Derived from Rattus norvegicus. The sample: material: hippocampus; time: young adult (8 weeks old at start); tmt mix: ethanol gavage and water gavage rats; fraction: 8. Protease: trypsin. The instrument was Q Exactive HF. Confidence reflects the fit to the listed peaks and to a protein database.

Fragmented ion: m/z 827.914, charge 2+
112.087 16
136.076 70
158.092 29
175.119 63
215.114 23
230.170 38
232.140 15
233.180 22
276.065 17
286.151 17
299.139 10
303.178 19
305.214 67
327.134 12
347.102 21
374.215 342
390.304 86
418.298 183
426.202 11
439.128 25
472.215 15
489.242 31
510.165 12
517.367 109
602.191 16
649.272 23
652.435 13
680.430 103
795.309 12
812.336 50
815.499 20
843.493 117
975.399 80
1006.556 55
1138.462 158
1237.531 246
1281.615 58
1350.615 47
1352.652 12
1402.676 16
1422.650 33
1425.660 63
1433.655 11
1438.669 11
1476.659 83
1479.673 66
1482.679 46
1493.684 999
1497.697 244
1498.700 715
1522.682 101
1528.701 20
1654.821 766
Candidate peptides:
1) [TMTpro]-IVYYYC[Carbamidomethyl]DAAGR: 0.99
Molecular formula: C69[13C]7H112N16[15N]2O21S
Share of listed intensity explained: 53%
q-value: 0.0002
Order not fixed by the main ion series: none
Ion assignments:
- 112.087: immonium R-17
- 136.076: immonium Y
- 158.092: y1-17
- 175.119: y1
- 215.114: y2-17
- 232.140: y2
- 286.151: y3-17
- 303.178: y3
- 305.214: whole tag
- 347.102: internal C[Carbamidomethyl]DA
- 374.215: y4
- 390.304: a1
- 418.298: b1
- 426.202: internal VYY
- 439.128: internal YC[Carbamidomethyl]D
- 472.215: y5-17
- 489.242: y5
- 510.165: internal YC[Carbamidomethyl]DA
- 517.367: b2
- 602.191: internal YYC[Carbamidomethyl]D
- 649.272: y6
- 652.435: a3
- 680.430: b3
- 795.309: y7-17
- 812.336: y7
- 815.499: a4
- 843.493: b4
- 975.399: y8
- 1006.556: b5
- 1138.462: y9
- 1237.531: y10
- 1281.615: b7
- 1352.652: b8
- 1654.821: parent